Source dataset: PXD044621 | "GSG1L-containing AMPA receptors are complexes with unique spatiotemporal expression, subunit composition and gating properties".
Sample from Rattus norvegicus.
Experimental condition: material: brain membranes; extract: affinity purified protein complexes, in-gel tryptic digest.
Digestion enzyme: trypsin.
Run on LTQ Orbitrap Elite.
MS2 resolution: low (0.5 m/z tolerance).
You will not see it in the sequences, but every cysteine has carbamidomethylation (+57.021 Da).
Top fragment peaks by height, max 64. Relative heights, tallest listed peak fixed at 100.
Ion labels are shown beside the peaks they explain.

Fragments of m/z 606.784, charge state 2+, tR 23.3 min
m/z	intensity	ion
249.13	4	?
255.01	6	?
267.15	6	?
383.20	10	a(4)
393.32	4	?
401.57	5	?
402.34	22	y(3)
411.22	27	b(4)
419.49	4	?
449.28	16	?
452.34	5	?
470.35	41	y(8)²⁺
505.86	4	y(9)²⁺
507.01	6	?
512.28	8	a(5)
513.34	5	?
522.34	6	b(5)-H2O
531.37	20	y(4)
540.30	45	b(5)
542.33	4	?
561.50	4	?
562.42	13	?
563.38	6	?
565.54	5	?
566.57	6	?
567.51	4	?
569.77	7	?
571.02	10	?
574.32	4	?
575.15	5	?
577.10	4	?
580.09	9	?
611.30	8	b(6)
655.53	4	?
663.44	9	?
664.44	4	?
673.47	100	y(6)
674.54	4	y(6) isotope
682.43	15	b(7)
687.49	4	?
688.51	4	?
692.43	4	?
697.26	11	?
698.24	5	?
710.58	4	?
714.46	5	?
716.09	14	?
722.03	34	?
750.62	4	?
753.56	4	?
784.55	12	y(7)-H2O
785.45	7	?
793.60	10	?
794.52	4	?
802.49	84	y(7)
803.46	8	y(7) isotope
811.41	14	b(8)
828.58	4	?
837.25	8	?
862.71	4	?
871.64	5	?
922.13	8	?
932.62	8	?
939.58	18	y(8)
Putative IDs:
  (+27.99)-SSAHEAAELNR [0.40]
  SS(+27.99)AHEAAELNR [0.40]
  S(+27.99)SAHEAAELNR [0.05]
Species: Rattus norvegicus; Neutral mass: 1211.553 Da